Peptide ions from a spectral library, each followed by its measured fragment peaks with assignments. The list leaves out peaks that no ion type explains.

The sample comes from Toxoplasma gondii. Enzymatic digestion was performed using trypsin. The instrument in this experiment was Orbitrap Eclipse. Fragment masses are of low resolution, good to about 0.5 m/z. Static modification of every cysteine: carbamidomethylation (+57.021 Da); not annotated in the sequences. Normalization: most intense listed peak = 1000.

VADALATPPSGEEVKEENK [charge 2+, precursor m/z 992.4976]
1342.9 <1000> y(12)
1343.8 <752> y(12) iso1
671.9 <236> y(12)(2+)
442.3 <217> a(5)
1443.9 <180> y(13)
357.2 <171> b(4)
286.2 <165> b(3)
1245.8 <146> y(11)
624.5 <139> b(7)-18
1444.8 <129> y(13) iso1
470.3 <120> b(5)
1325.8 <116> y(12)-17
1514.9 <114> y(14)
1324.8 <111> y(12)-18
647.3 <106> y(5)
1246.8 <99> y(11) iso1
1515.9 <99> y(14) iso1
541.4 <87> b(6)
642.5 <76> b(7)
129.1 <72> y(1)-18
746.5 <71> y(6)
329.2 <71> a(4)
258.1 <68> a(3)
1326.8 <61> y(12)-17 iso1
1148.7 <60> y(10)
171.1 <49> b(2)
625.4 <44> b(7)-18 iso1
261.2 <44> y(2)
Assignment confidence: confident

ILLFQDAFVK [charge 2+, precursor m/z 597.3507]
199.2 <1000> a(2)
227.2 <804> b(2)
967.6 <680> y(8)
854.5 <622> y(7)
968.6 <460> y(8) iso1
120.1 <387> immonium F
707.4 <286> y(6)
855.5 <277> y(7) iso1
428.1 <216> y(7)(2+)
579.4 <172> y(5)
1080.7 <172> y(9)
690.4 <136> y(6)-17
708.3 <132> y(6) iso1
459.3 <120> a(4)
147.2 <96> y(1)
588.5 <94> precursor-18(2+)
340.2 <93> b(3)
393.2 <91> y(3)
464.3 <86> y(4)
1081.7 <85> y(9) iso1
129.1 <84> y(1)-18
Assignment confidence: confident

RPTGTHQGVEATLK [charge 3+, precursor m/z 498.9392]
129.1 <1000> a(1) or y(1)-18
493.3 <608> precursor-18(3+)
532.5 <589> b(10)(2+)
650.4 <567> b(6)
568.0 <558> b(11)(2+)
147.1 <519> y(1)
418.4 <469> b(8)(2+)
389.8 <422> b(7)(2+)
717.5 <397> y(7)
468.0 <380> b(9)(2+)
513.4 <359> b(5)
110.1 <333> immonium H
492.2 <258> y(9)(2+)
718.5 <230> y(7) iso1
651.4 <149> b(6) iso1
260.2 <141> y(2)
660.5 <132> y(6)
514.4 <127> b(5) iso1
Assignment confidence: confident

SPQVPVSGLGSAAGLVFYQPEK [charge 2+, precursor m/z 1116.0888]
1820.1 <1000> y(18)
412.3 <822> b(4)
1821.1 <717> y(18) iso1
910.6 <585> y(7)
313.2 <555> b(3)
373.3 <549> y(3)
384.2 <476> a(4)
1366.8 <305> y(13)
811.5 <293> y(6)
1624.0 <274> y(16)
1080.7 <262> y(9) or b(12)
1009.6 <249> b(11)
1151.8 <242> y(10) or b(13)
484.3 <205> y(4)-17
1536.9 <196> y(15)
1367.8 <179> y(13) iso1
295.3 <178> b(3)-18
1624.9 <159> y(16) iso1
664.4 <147> y(5)
394.3 <146> b(4)-18
911.6 <143> y(7) iso1
483.3 <128> y(4)-18
1309.8 <123> y(12)
901.7 <122> y(18)-18(2+)
1010.6 <119> b(11) iso1
1222.7 <113> y(11)
740.5 <112> y(14)(2+)
185.2 <105> b(2)
991.6 <104> b(11)-18
1537.9 <101> y(15) iso1
374.2 <100> y(3) iso1
413.3 <97> b(4) iso1
892.6 <97> y(7)-18
509.3 <95> b(5)
355.2 <92> y(3)-18
812.4 <92> y(6) iso1
580.4 <89> a(6)
Assignment confidence: confident

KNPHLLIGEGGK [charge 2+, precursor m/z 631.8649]
129.1 <1000> y(1)-18
1020.7 <795> y(10)
462.3 <766> y(9)(2+)
511.1 <637> y(10)(2+)
390.1 <567> y(4)
568.1 <530> y(11)(2+)
1021.7 <437> y(10) iso1
786.6 <401> y(8)
226.1 <382> b(2)-17
447.2 <294> y(5)
110.1 <291> immonium H
261.2 <286> y(3)
147.1 <266> y(1)
673.5 <255> y(7)
560.4 <215> y(6)
816.6 <192> b(7)
Assignment confidence: confident